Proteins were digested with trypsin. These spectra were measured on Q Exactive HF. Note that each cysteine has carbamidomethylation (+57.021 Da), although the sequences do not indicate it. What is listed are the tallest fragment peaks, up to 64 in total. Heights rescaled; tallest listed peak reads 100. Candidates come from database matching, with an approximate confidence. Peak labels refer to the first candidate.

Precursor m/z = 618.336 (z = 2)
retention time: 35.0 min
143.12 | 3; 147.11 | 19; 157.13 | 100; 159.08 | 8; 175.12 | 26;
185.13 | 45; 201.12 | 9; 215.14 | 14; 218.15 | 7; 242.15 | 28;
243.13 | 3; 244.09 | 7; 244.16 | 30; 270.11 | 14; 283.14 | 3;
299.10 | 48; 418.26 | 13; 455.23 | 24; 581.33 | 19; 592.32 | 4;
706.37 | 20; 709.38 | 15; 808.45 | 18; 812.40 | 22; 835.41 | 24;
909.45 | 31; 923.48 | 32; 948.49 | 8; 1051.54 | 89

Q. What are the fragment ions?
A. 147.11 [y1+]; 218.15 [y2+]; 418.26 [y4+]; 581.33 [y5+]; 709.38 [y6+]; 808.45 [y7+]; 923.48 [y8+]; 1051.54 [y10+]; 185.13 [b2+]; 242.15 [b3+]; 201.12 [y2-NH3+]; 157.13 [a2+]; 244.09 [int. GAD]

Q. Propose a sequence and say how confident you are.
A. ALGADVQYSIAK 0.99

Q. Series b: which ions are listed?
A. b2 and b3.

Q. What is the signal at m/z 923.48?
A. The peak at m/z 923.48 comes from y8+, that is, the last 8 residues (DVQYSIAK), charge 1+.